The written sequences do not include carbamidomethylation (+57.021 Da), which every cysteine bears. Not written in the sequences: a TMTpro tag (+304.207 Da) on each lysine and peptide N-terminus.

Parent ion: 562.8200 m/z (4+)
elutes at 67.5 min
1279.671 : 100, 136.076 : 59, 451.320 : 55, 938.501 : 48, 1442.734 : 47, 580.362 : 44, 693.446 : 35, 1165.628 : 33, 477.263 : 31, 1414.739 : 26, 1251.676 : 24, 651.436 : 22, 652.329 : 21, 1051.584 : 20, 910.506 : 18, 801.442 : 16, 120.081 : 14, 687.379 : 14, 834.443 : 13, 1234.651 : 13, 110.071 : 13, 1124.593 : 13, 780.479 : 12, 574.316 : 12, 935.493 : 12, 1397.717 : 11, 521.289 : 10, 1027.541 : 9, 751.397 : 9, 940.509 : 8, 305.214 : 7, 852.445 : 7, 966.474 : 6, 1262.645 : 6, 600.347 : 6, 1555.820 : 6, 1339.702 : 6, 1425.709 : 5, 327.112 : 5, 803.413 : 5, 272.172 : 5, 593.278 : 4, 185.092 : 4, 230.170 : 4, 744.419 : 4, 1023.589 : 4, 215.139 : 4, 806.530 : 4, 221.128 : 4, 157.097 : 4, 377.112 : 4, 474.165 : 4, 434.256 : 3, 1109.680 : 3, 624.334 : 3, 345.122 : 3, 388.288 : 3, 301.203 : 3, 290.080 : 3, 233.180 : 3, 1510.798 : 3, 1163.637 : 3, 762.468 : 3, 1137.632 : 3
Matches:
#1 GDPIGGHINNYLLEK (very high)
PTMs: only the fixed ones
Chemical formula: C89[13C]14H164N22[15N]4O29
Protein match: Unconventional myosin-Id (Myo1d, Q63357)
Residues: 174-188
Measured neutral mass: 2247.251 Da
Peaks accounted for: 110.071 -> Imm-H, 136.076 -> Imm-Y, 305.214 -> whole tag, 451.320 -> y1+, 477.263 -> b2+, 521.289 -> y11+++, 574.316 -> b3+, 580.362 -> y2+, 693.446 -> y3+, 744.419 -> b5+, 801.442 -> b6+, 806.530 -> y4+, 910.506 -> a7+, 938.501 -> b7+, 1023.589 -> a8+, 1051.584 -> b8+, 1137.632 -> a9+, 1165.628 -> b9+, 1251.676 -> a10+, 1262.645 -> b10-NH3+, 1279.671 -> b10+, 1414.739 -> a11+, 1425.709 -> b11-NH3+, 1442.734 -> b11+, 1555.820 -> b12+

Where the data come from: This sample is of Rattus norvegicus origin. The sample: material: hippocampus; time: aged (70 weeks old at start); tmt mix: ethanol gavage and water gavage rats; fraction: 4. Peptides were generated by digestion with trypsin. The mass spectrometer used for acquisition was Q Exactive HF.